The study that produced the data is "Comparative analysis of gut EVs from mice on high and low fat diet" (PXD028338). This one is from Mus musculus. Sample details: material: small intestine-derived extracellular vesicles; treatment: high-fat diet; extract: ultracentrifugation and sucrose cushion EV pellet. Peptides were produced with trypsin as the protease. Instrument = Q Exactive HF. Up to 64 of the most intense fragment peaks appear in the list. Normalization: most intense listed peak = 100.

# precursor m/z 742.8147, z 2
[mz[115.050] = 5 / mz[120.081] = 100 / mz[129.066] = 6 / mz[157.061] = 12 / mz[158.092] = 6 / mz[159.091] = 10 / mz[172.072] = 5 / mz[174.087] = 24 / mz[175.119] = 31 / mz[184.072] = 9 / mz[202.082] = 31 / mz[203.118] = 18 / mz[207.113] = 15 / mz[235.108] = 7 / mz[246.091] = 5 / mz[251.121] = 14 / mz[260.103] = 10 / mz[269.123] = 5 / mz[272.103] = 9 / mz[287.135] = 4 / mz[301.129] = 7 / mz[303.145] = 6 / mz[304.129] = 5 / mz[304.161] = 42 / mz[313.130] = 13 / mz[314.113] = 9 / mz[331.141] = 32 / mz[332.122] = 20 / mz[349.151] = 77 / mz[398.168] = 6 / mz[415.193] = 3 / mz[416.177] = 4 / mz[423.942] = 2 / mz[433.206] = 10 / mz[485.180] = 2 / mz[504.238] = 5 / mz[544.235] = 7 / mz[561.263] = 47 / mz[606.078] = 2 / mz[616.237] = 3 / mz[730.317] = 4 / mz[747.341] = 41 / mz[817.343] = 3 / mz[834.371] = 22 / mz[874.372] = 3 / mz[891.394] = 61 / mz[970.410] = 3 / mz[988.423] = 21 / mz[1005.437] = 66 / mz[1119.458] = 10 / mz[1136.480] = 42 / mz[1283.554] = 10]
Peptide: NSFMNGSWGAEER (near certain)
Mods: none
Molecular formula: C62H89N19O22S
Theoretical neutral mass: 1483.6150 Da
Precursor error: -0.1 ppm
Explained intensity: 83%
Bond coverage: 11 of 12
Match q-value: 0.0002
From protein: Galectin-4 (Lgals4, Q8K419)
Protein positions: 252-264
Observed mass: 1483.615 Da
Peak annotations: 120.08 [Imm-F] | 349.15 [b3] | 1005.44 [y9] | 891.39 [y8] | 561.26 [y5] | 304.16 [y2] | 1136.48 [y10] | 747.34 [y6] | 331.14 [b3-H2O] | 175.12 [y1] | 202.08 [b2] | 174.09 [a2] | 834.37 [y7] | 332.12 [b3-NH3] | 207.11 [internal-SF-CO] | 1119.46 [y10-NH3] | 159.09 [Imm-W] | 1283.55 [y11] | 433.21 [y3] | 184.07 [b2-H2O] | 235.11 [internal-SF] | 544.24 [y5-NH3] | 158.09 [y1-NH3] | 129.07 [internal-GA] | 172.07 [internal-NG] | 504.24 [y4] | 246.09 [internal-MN] | 730.32 [y6-NH3] | 287.14 [y2-NH3] | 416.18 [y3-NH3] | 817.34 [y7-NH3] | 874.37 [y8-NH3] | 415.19 [y3-H2O]